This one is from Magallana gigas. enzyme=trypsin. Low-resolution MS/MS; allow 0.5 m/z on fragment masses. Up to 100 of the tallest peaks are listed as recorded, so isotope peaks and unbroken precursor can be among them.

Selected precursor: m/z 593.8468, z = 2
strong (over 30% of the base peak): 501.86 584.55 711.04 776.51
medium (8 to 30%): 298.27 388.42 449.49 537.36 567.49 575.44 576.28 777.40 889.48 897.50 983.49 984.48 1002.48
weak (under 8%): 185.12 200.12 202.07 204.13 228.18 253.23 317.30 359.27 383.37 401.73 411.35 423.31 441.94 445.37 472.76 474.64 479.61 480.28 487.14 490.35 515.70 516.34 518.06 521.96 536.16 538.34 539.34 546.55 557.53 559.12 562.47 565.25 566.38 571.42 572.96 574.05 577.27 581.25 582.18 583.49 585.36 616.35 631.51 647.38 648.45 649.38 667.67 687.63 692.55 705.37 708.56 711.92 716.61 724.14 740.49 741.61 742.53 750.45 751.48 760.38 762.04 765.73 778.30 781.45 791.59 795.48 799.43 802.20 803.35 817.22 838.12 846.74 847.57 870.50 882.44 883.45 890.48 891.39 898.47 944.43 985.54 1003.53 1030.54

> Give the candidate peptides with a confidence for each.
LALLC(cam)EVALGK (almost certain)

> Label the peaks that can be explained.
204.13 [y2], 317.30 [y3], 388.42 [y4], 616.35 [y6], 776.51 [y7], 889.48 [y8], 1002.48 [y9], 501.86 [y9²⁺], 537.36 [y10²⁺], 185.12 [b2], 298.27 [b3], 411.35 [b4], 571.42 [b5], 799.43 [b7], 870.50 [b8], 983.49 [b9], 781.45 [b7-H2O], 383.37 [a4], 584.55 [parent-H2O²⁺], 777.40 [y7 M+1], 890.48 [y8 M+1], 1003.53 [y9 M+1]

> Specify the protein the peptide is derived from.
Poly [ADP-ribose] polymerase (A0A8W8I2B4), residues 2358 to 2368; the same sequence is also encoded elsewhere (other genes: 1).

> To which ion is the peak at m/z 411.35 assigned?
m/z 411.35 is labelled b4, which refers to the first 4 residues (LALL), charge 1+.

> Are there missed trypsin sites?
It has none.